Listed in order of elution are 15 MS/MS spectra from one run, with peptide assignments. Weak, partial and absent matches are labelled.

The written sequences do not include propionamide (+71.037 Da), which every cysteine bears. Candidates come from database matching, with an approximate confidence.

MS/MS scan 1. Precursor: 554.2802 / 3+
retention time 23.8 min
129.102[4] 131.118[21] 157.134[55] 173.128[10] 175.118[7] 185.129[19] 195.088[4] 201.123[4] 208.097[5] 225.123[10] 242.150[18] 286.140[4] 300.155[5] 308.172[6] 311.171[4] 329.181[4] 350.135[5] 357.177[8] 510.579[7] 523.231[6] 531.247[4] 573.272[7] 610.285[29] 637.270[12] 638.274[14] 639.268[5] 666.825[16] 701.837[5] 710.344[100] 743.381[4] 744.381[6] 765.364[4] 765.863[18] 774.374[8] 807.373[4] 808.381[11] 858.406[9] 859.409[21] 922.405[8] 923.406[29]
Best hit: LQSIGTE[Methyl]NTEENRR
Confidence in the match: 30%
Other candidates: LQSIGTENTE[Methyl]ENRR 30%; LQSIGTENTEE[Methyl]NRR 30%; other 10%
The doubt is over which residue is modified.
Taxon: Bos taurus
Peak annotations, taking the likeliest candidate:
129.102[4](?) 131.118[21](?) 157.134[55](?) 173.128[10](internal SI-CO) 175.118[7](y1) 185.129[19](?) 195.088[4](?) 201.123[4](internal SI) 208.097[5](?) 225.123[10](b2-NH3) 242.150[18](b2) 286.140[4](?) 300.155[5](?) 308.172[6](?) 311.171[4](b3-H2O) 329.181[4](b3) 350.135[5](?) 357.177[8](?) 510.579[7](?) 523.231[6](?) 531.247[4](y8²⁺) 573.272[7](?) 610.285[29](y10²⁺) 637.270[12](?) 638.274[14](?) 639.268[5](?) 666.825[16](y11²⁺) 701.837[5](y12-NH3²⁺) 710.344[100](y12²⁺) 743.381[4](?) 744.381[6](?) 765.364[4](y13-H2O²⁺) 765.863[18](y13-NH3²⁺) 774.374[8](y13²⁺) 807.373[4](?) 808.381[11](?) 858.406[9](?) 859.409[21](?) 922.405[8](?) 923.406[29](?)

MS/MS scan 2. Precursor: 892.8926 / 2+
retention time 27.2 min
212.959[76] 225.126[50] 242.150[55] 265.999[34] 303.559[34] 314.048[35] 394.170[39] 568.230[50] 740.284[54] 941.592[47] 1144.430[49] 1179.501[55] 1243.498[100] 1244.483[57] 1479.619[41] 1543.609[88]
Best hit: IQGGSVVEM[Oxidation]QGDEM[Dioxidation]TR
Confidence in the match: 35%
Other candidates: other 65%
Peak annotations:
212.959[76](?) 225.126[50](b2-NH3) 242.150[55](b2) 265.999[34](?) 303.559[34](?) 314.048[35](?) 394.170[39](?) 568.230[50](y4) 740.284[54](y6) 941.592[47](?) 1144.430[49](y9) 1179.501[55](?) 1243.498[100](y10) 1244.483[57](?) 1479.619[41](?) 1543.609[88](y14)

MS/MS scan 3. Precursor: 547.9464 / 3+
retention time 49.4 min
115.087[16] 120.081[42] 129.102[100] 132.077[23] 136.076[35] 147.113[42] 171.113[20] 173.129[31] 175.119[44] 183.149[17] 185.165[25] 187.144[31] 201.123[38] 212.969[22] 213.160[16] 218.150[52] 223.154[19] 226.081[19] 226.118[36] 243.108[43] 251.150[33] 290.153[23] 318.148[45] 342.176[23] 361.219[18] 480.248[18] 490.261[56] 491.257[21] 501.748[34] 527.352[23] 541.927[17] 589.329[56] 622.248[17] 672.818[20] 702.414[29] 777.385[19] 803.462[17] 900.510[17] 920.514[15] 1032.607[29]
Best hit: NQVALNPQN[Ammonia-loss]TVFDAK
Confidence in the match: 65%
Other candidates: other 35%
Peak annotations:
115.087[16](?) 120.081[42](immonium F) 129.102[100](y1-H2O) 132.077[23](?) 136.076[35](?) 147.113[42](y1) 171.113[20](?) 173.129[31](?) 175.119[44](?) 183.149[17](?) 185.165[25](?) 187.144[31](?) 201.123[38](y2-NH3) 212.969[22](?) 213.160[16](?) 218.150[52](y2) 223.154[19](?) 226.081[19](b2-NH3) 226.118[36](?) 243.108[43](b2) 251.150[33](?) 290.153[23](?) 318.148[45](?) 342.176[23](b3) 361.219[18](?) 480.248[18](y4) 490.261[56](?) 491.257[21](?) 501.748[34](y9²⁺) 527.352[23](?) 541.927[17](?) 589.329[56](?) 622.248[17](?) 672.818[20](?) 702.414[29](?) 777.385[19](y7) 803.462[17](?) 900.510[17](?) 920.514[15](?) 1032.607[29](?)

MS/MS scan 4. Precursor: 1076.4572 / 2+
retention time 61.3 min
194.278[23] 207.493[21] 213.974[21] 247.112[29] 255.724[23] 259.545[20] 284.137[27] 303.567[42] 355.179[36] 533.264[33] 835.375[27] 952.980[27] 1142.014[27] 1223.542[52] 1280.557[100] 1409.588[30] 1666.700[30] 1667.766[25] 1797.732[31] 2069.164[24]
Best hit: APWMEQEGPEYWDQETR
Confidence in the match: 80%
Other candidates: APWMEQEGPEYWDEQTR 10%
More than one peptide fits the precursor and some of the fragments.
Peak annotations, taking the likeliest candidate:
194.278[23](?) 207.493[21](?) 213.974[21](?) 247.112[29](?) 255.724[23](?) 259.545[20](?) 284.137[27](?) 303.567[42](?) 355.179[36](b3) 533.264[33](y4) 835.375[27](?) 952.980[27](?) 1142.014[27](?) 1223.542[52](y9) 1280.557[100](y10) 1409.588[30](y11) 1666.700[30](y13) 1667.766[25](?) 1797.732[31](y14) 2069.164[24](?)

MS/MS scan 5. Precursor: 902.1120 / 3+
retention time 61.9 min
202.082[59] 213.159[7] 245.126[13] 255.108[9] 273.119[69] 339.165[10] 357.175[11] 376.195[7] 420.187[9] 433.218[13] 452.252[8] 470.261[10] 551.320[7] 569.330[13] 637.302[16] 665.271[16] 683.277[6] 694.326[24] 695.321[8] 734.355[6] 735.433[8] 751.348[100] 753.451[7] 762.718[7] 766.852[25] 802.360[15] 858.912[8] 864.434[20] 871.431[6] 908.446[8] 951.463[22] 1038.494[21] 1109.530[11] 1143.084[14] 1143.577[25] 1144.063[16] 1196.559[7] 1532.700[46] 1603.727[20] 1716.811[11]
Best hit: NSAFPTGTIVLAPSGW[Dioxidation]TTHSISNGEK
Confidence in the match: 35%
Other candidates: other 65%
Peak annotations:
202.082[59](b2) 213.159[7](internal IV) 245.126[13](a3) 255.108[9](b3-H2O) 273.119[69](b3) 339.165[10](?) 357.175[11](internal PTGT) 376.195[7](?) 420.187[9](b4) 433.218[13](?) 452.252[8](?) 470.261[10](internal PTGTI) 551.320[7](?) 569.330[13](internal PTGTIV) 637.302[16](y11-H2O²⁺) 665.271[16](?) 683.277[6](?) 694.326[24](?) 695.321[8](?) 734.355[6](?) 735.433[8](?) 751.348[100](?) 753.451[7](?) 762.718[7](?) 766.852[25](y14²⁺) 802.360[15](y15²⁺) 858.912[8](y16²⁺) 864.434[20](?) 871.431[6](y8) 908.446[8](y17²⁺) 951.463[22](?) 1038.494[21](?) 1109.530[11](?) 1143.084[14](y22²⁺) 1143.577[25](y22²⁺ M+1) 1144.063[16](?) 1196.559[7](?) 1532.700[46](y14) 1603.727[20](y15) 1716.811[11](y16)

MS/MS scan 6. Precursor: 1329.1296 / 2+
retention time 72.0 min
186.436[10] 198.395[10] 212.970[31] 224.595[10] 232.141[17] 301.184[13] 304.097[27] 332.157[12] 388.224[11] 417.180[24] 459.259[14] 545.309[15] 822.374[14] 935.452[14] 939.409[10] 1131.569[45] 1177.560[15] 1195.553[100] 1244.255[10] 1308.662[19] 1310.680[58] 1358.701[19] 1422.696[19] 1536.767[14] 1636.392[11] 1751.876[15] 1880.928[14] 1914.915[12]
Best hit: CELSSSVQTDINLPYLTM[Oxidation]DASGPK at M+1
Confidence in the match: 90%
Other candidates: nothing close
Modified residues: oxidation on M18; Calculated mass: 2655.2408 Da; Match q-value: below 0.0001; Taxon: Bos taurus; Order taken from the database: C1-E2, S4-Q8, T9-I11, P14-Y15, T17-D19, G22-K24
Peak annotations:
186.436[10](?) 198.395[10](?) 212.970[31](?) 224.595[10](?) 232.141[17](?) 301.184[13](y3) 304.097[27](b2) 332.157[12](?) 388.224[11](y4) 417.180[24](b3) 459.259[14](y5) 545.309[15](?) 822.374[14](y8) 935.452[14](y9) 939.409[10](?) 1131.569[45](y11-CH4SO) 1177.560[15](y11-H2O) 1195.553[100](y11) 1244.255[10](?) 1308.662[19](y12) 1310.680[58](?) 1358.701[19](y13-CH4SO) 1422.696[19](y13) 1536.767[14](?) 1636.392[11](?) 1751.876[15](y16) 1880.928[14](?) 1914.915[12](?)

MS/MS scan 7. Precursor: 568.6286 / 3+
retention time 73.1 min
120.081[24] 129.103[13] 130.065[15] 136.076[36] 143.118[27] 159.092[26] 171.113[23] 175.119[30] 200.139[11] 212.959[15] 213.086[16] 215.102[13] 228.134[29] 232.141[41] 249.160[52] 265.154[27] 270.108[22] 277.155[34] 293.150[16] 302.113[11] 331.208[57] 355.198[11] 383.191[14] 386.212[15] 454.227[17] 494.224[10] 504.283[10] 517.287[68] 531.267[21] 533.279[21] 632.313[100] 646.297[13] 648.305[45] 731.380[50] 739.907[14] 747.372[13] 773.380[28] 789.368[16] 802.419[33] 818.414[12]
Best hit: YIVQP[Oxidation]DGLAVDWVGR
Confidence in the match: 30%
Other candidates: YIVQPDGLAVDW[Oxidation]VGR 15%; other 55%
The doubt is over which residue is modified.
Peak annotations, taking the likeliest candidate:
120.081[24](?) 129.103[13](?) 130.065[15](?) 136.076[36](immonium Y) 143.118[27](internal GL-CO) 159.092[26](immonium W) 171.113[23](internal GL) 175.119[30](y1) 200.139[11](internal VQ-CO) 212.959[15](?) 213.086[16](?) 215.102[13](internal VD) 228.134[29](internal VQ) 232.141[41](y2) 249.160[52](a2) 265.154[27](?) 270.108[22](?) 277.155[34](b2) 293.150[16](?) 302.113[11](internal DW) 331.208[57](y3) 355.198[11](?) 383.191[14](?) 386.212[15](?) 454.227[17](?) 494.224[10](?) 504.283[10](b4) 517.287[68](y4) 531.267[21](?) 533.279[21](?) 632.313[100](y5) 646.297[13](?) 648.305[45](?) 731.380[50](y6) 739.907[14](?) 747.372[13](?) 773.380[28](?) 789.368[16](b7) 802.419[33](y7) 818.414[12](?)

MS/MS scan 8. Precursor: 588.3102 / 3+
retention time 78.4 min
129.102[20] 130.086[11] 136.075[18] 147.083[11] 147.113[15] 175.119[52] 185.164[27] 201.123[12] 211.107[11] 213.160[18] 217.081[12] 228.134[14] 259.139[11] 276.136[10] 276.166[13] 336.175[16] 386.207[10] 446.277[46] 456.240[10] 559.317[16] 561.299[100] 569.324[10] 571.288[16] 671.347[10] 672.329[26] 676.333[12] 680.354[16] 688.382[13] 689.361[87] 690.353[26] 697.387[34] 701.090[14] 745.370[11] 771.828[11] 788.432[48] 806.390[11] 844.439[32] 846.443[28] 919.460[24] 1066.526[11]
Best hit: IVGDLAQFMVQN[Deamidated]GLTR
Confidence in the match: 99%
Other candidates: nothing close
Modified residues: deamidation on N12; Calculated mass: 1761.9084 Da; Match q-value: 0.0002; Taxon: Bos taurus; Order taken from the database: I1-V2, G3-A6, G13-L14
Peak annotations:
129.102[20](?) 130.086[11](?) 136.075[18](?) 147.083[11](?) 147.113[15](?) 175.119[52](y1) 185.164[27](a2) 201.123[12](?) 211.107[11](?) 213.160[18](b2) 217.081[12](?) 228.134[14](internal VQ) 259.139[11](y2-NH3) 276.136[10](internal QF) 276.166[13](y2) 336.175[16](y6-H2O²⁺) 386.207[10](y7-NH3²⁺) 446.277[46](y4) 456.240[10](?) 559.317[16](?) 561.299[100](y5) 569.324[10](b6) 571.288[16](?) 671.347[10](y6-H2O) 672.329[26](y6-NH3) 676.333[12](?) 680.354[16](b7-NH3) 688.382[13](?) 689.361[87](y6) 690.353[26](?) 697.387[34](b7) 701.090[14](?) 745.370[11](?) 771.828[11](?) 788.432[48](y7) 806.390[11](?) 844.439[32](?) 846.443[28](?) 919.460[24](y8) 1066.526[11](y9)

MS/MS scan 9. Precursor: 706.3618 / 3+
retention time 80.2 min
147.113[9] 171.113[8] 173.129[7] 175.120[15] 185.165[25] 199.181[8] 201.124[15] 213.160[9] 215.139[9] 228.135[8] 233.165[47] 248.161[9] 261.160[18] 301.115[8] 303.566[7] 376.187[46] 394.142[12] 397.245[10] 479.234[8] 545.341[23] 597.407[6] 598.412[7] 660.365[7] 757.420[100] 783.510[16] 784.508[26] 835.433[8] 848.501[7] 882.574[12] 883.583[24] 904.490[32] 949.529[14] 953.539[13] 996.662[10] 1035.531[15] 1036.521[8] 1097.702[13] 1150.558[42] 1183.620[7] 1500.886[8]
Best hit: N[Deamidated]GQPVTADDLGVTGALTVLM[Oxidation]K
Confidence in the match: 50%
Other candidates: NGQ[Deamidated]PVTADDLGVTGALTVLM[Oxidation]K 5%; other 45%
The doubt is over which residue is modified.
Peak annotations, taking the likeliest candidate:
147.113[9](y1) 171.113[8](?) 173.129[7](?) 175.120[15](?) 185.165[25](?) 199.181[8](?) 201.124[15](?) 213.160[9](?) 215.139[9](?) 228.135[8](?) 233.165[47](?) 248.161[9](?) 261.160[18](?) 301.115[8](b3) 303.566[7](?) 376.187[46](?) 394.142[12](?) 397.245[10](?) 479.234[8](b5-H2O) 545.341[23](?) 597.407[6](?) 598.412[7](?) 660.365[7](?) 757.420[100](?) 783.510[16](?) 784.508[26](?) 835.433[8](?) 848.501[7](y8) 882.574[12](?) 883.583[24](?) 904.490[32](?) 949.529[14](y9) 953.539[13](?) 996.662[10](?) 1035.531[15](?) 1036.521[8](?) 1097.702[13](?) 1150.558[42](b12-H2O) 1183.620[7](?) 1500.886[8](?)

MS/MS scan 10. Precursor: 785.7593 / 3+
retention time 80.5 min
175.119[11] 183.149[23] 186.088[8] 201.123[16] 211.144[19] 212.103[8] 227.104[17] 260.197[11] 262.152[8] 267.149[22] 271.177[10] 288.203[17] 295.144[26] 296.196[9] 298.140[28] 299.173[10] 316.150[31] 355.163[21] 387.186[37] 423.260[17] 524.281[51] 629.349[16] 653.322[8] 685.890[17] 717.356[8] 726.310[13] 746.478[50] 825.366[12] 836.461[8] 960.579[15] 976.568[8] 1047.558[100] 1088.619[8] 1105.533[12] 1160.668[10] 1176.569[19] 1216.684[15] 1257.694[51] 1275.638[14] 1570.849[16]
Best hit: DSLAVGAGLPEQGAQDVPLLYLK at M+1
Confidence in the match: 90%
Other candidates: nothing close
Modified residues: none; Calculated mass: 2353.2529 Da; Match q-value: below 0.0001; Taxon: Bos taurus; Order taken from the database: D1-L3, V5-L9, P10-Q12, G13-A14, D16-V17, P18-L20, L22-K23
Peak annotations:
175.119[11](?) 183.149[23](?) 186.088[8](internal GAG) 201.123[16](?) 211.144[19](?) 212.103[8](?) 227.104[17](?) 260.197[11](y2) 262.152[8](?) 267.149[22](?) 271.177[10](?) 288.203[17](?) 295.144[26](?) 296.196[9](?) 298.140[28](b3-H2O) 299.173[10](internal AVGA) 316.150[31](b3) 355.163[21](internal PEQ) 387.186[37](b4) 423.260[17](y3) 524.281[51](?) 629.349[16](?) 653.322[8](b8-H2O) 685.890[17](?) 717.356[8](?) 726.310[13](?) 746.478[50](y6) 825.366[12](?) 836.461[8](?) 960.579[15](y8) 976.568[8](?) 1047.558[100](?) 1088.619[8](y9) 1105.533[12](?) 1160.668[10](?) 1176.569[19](?) 1216.684[15](y11) 1257.694[51](?) 1275.638[14](?) 1570.849[16](y14)

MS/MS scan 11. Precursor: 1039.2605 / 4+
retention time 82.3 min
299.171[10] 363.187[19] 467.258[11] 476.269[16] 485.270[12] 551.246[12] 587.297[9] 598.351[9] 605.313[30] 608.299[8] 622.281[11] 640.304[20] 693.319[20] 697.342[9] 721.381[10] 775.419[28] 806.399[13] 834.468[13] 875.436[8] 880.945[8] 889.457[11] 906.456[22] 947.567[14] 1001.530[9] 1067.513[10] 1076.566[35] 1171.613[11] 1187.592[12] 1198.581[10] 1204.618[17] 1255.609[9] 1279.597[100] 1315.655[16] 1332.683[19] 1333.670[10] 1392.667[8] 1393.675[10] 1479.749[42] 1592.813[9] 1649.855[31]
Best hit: SYPGPQLDILIDQGKEDEFLSDGQLLPDNFIAACTEK at M+3
Confidence in the match: 55%
Other candidates: other 45%
Peak annotations:
299.171[10](internal GQL) 363.187[19](?) 467.258[11](?) 476.269[16](?) 485.270[12](?) 551.246[12](y4) 587.297[9](?) 598.351[9](?) 605.313[30](?) 608.299[8](internal PGPQLD) 622.281[11](y5) 640.304[20](y11²⁺) 693.319[20](y6) 697.342[9](?) 721.381[10](?) 775.419[28](?) 806.399[13](y7) 834.468[13](?) 875.436[8](?) 880.945[8](?) 889.457[11](?) 906.456[22](?) 947.567[14](?) 1001.530[9](?) 1067.513[10](y9) 1076.566[35](?) 1171.613[11](?) 1187.592[12](?) 1198.581[10](?) 1204.618[17](?) 1255.609[9](?) 1279.597[100](y11) 1315.655[16](?) 1332.683[19](?) 1333.670[10](?) 1392.667[8](y12) 1393.675[10](y12 M+1) 1479.749[42](b14-H2O) 1592.813[9](?) 1649.855[31](?)

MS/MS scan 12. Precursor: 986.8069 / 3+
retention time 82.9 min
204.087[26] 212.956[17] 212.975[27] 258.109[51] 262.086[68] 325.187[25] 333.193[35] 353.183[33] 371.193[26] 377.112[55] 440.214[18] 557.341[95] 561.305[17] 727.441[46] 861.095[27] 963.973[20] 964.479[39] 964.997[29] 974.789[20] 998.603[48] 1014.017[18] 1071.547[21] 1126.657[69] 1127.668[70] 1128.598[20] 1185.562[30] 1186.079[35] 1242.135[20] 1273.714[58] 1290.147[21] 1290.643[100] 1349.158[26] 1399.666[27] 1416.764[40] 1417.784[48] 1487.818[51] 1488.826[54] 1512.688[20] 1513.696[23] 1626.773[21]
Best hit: NM[Oxidation]DPLNDNVTSLLN[Deamidated]ASSDKFMADLWK at M+2
Confidence in the match: 90%
Other candidates: nothing close
Modified residues: oxidation on M2 and deamidation on N14; Calculated mass: 2955.3630 Da; Taxon: Bos taurus; Order taken from the database: N1-M2, P4-L5, N6-N8, T10-L12, N14-A22, D23-L24, W25-K26
Peak annotations:
204.087[26](?) 212.956[17](?) 212.975[27](?) 258.109[51](?) 262.086[68](b2) 325.187[25](internal PLN) 333.193[35](y2) 353.183[33](?) 371.193[26](?) 377.112[55](b3) 440.214[18](internal DPLN) 557.341[95](?) 561.305[17](y4) 727.441[46](?) 861.095[27](?) 963.973[20](?) 964.479[39](y17²⁺) 964.997[29](?) 974.789[20](?) 998.603[48](?) 1014.017[18](y18²⁺) 1071.547[21](?) 1126.657[69](?) 1127.668[70](?) 1128.598[20](?) 1185.562[30](y21²⁺) 1186.079[35](?) 1242.135[20](?) 1273.714[58](?) 1290.147[21](?) 1290.643[100](y23²⁺) 1349.158[26](?) 1399.666[27](?) 1416.764[40](?) 1417.784[48](?) 1487.818[51](?) 1488.826[54](?) 1512.688[20](?) 1513.696[23](y13) 1626.773[21](y14)

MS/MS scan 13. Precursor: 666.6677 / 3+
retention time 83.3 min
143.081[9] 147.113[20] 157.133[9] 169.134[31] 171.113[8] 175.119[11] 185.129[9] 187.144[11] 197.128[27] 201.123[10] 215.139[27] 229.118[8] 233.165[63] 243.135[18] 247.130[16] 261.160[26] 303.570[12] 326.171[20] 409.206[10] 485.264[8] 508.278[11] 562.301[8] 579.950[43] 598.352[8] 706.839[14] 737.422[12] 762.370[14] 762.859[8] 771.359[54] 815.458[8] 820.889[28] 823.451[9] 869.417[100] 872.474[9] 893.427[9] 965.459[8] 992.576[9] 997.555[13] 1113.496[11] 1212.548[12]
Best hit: IFPVETVVEEAIQCAEK and a sodium ion in place of a proton (+21.982 Da), position not fixed by the fragments
Confidence in the match: 90%
Other candidates: nothing close
Peak annotations:
143.081[9](?) 147.113[20](y1) 157.133[9](internal AI-CO) 169.134[31](internal PV-CO) 171.113[8](?) 175.119[11](?) 185.129[9](internal AI) 187.144[11](?) 197.128[27](internal PV) 201.123[10](internal TV) 215.139[27](?) 229.118[8](internal VE) 233.165[63](a2) 243.135[18](?) 247.130[16](?) 261.160[26](b2) 303.570[12](?) 326.171[20](internal PVE) 409.206[10](?) 485.264[8](?) 508.278[11](?) 562.301[8](?) 579.950[43](y15³⁺) 598.352[8](?) 706.839[14](y12²⁺) 737.422[12](?) 762.370[14](y6) 762.859[8](y13-NH3²⁺) 771.359[54](y13²⁺) 815.458[8](?) 820.889[28](y14²⁺) 823.451[9](?) 869.417[100](y15²⁺) 872.474[9](?) 893.427[9](?) 965.459[8](?) 992.576[9](?) 997.555[13](?) 1113.496[11](y9) 1212.548[12](y10)

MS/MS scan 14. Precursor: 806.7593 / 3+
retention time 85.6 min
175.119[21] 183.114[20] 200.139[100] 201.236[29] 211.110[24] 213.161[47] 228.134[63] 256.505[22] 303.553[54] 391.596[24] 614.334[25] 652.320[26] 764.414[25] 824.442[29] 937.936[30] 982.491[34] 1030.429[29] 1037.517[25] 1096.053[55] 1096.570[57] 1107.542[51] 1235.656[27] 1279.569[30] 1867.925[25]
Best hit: unassigned

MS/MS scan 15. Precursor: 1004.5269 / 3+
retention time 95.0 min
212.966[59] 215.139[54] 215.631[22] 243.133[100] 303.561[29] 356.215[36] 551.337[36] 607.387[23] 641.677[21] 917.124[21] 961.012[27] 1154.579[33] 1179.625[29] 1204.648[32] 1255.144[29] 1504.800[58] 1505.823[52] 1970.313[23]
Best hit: ELLFTVDSSVSQSIGGVILFHETLYQ[Deamidated]K
Confidence in the match: 45%
Other candidates: other 55%
Peak annotations:
212.966[59](?) 215.139[54](a2) 215.631[22](?) 243.133[100](b2) 303.561[29](?) 356.215[36](b3) 551.337[36](?) 607.387[23](?) 641.677[21](?) 917.124[21](?) 961.012[27](y17²⁺) 1154.579[33](?) 1179.625[29](y9) 1204.648[32](?) 1255.144[29](y23²⁺) 1504.800[58](?) 1505.823[52](y13) 1970.313[23](?)

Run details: The sample was sourced from Bos taurus. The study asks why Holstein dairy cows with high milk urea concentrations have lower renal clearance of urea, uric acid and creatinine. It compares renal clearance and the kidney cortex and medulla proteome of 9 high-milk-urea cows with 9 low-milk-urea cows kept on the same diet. The sample: strain: German Holstein; material: kidney cortex and medulla; medium: total mixed ration, 15% crude protein. enzyme=trypsin. The instrument in this experiment was Q Exactive HF.